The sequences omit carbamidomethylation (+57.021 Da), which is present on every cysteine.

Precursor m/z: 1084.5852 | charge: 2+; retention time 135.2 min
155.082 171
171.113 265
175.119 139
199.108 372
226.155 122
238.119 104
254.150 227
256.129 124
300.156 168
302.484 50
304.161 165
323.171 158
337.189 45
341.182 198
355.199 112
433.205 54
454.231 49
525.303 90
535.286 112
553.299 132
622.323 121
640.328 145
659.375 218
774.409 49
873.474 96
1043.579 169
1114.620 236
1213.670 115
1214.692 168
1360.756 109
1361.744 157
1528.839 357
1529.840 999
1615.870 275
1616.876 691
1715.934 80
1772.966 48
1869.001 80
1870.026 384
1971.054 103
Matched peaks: 175.119 y(1), 304.161 y(2), 433.205 y(3), 659.375 y(5), 774.409 y(6), 873.474 y(7), 1043.579 y(9), 1114.620 y(10), 1213.670 y(11), 1360.756 y(12), 1528.839 y(14), 1615.870 y(15), 1869.001 y(18), 199.108 b(2), 300.156 b(3), 454.231 b(5), 553.299 b(6), 640.328 b(7), 535.286 b(6)-H2O, 622.323 b(7)-H2O, 171.113 a(2), 525.303 a(6), 155.082 internal PG, 238.119 internal TPG-H2O, 254.150 internal PGV, 256.129 internal TPG, 341.182 internal PGVS, 355.199 internal TPGV
Match: TPTPGVSPAFVAGIVDLIEER
P(correct): 0.99
Monoisotopic mass: 2167.1525 Da | Precursor mass error: +1.6 ppm | Intensity explained: 60% | Neutral mass: 2167.156 Da | Residues the ladder does not order: T1-P2, P4-G5, P8-A9, G13-I14

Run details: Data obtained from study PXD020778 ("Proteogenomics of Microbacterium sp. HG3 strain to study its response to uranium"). The biological material was derived from Microbacterium sp. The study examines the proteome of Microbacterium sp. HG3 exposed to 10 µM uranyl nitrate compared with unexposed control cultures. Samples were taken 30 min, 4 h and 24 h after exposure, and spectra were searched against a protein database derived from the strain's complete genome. The sample: strain: HG3. The proteins had been digested by trypsin. The mass spectrometer used for acquisition was Q Exactive HF.